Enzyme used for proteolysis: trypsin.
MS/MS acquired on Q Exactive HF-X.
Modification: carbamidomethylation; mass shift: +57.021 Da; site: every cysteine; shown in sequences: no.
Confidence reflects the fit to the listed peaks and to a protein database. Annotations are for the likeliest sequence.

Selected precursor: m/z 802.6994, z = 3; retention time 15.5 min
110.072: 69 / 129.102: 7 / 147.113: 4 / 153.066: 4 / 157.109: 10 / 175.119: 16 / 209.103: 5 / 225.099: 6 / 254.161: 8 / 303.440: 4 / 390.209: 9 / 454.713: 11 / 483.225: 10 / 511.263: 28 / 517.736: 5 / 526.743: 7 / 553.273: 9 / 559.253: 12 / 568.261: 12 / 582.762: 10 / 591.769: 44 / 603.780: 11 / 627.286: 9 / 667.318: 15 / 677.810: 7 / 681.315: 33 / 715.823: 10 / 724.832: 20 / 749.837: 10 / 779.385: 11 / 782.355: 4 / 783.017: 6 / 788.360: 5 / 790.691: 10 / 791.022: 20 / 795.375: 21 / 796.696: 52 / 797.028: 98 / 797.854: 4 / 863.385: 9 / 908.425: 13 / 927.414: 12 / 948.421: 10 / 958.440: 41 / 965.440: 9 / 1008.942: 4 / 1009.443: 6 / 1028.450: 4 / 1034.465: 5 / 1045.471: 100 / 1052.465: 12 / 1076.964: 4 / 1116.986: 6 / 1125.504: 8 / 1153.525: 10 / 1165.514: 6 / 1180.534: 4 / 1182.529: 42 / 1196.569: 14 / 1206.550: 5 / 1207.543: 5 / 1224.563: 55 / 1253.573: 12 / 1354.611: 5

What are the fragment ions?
{"y1 +R": 175.119, "y3 +SQ": 390.209, "y4 +Y": 553.273, "y6 +NQ": 795.375, "y7 +Y": 958.440, "y8 +S": 1045.471, "y9 +H": 1182.529, "y9²⁺": 591.769, "y10 +A": 1253.573, "y10²⁺": 627.286, "y11 +T": 1354.611, "y11²⁺": 677.810, "y13²⁺ +GS": 749.837, "y17²⁺": 948.421, "y20²⁺ +GAE": 1076.964, "y21²⁺ +P": 1125.504, "b2 +RP": 254.161, "b5 +GAE": 511.263, "b8 +PGN": 779.385, "b9 +E": 908.425, "b9²⁺": 454.713, "b10 +G": 965.440, "b10²⁺": 483.225, "b11 +S": 1052.465, "b11²⁺": 526.743, "b12 +T": 1153.525, "b13 +A": 1224.563, "b14²⁺ +H": 681.315, "b15²⁺ +S": 724.832, "b17²⁺ +YN": 863.385, "b18²⁺ +Q": 927.414, "b19²⁺ +Y": 1008.942, "y1-H2O": 157.109, "y8-NH3": 1028.450, "y9-NH3": 1165.514, "y9-H2O²⁺": 582.762, "y21-NH3²⁺": 1116.986, "b11-H2O": 1034.465, "b11-H2O²⁺": 517.736, "b12-H2O²⁺": 568.261, "b13-H2O": 1206.550, "b13-NH3": 1207.543, "b13-H2O²⁺": 603.780, "b15-H2O²⁺": 715.823, "b16-NH3²⁺": 797.854, "a13": 1196.569, "prec-H2O³⁺": 796.696, "prec-NH3³⁺": 797.028, "int(AH)": 209.103, "int(HS)": 225.099, "imm H": 110.072, "b19²⁺+i": 1009.443}

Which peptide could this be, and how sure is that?
RPGAEPGNEGSTAHSYNQYSQR [0.99]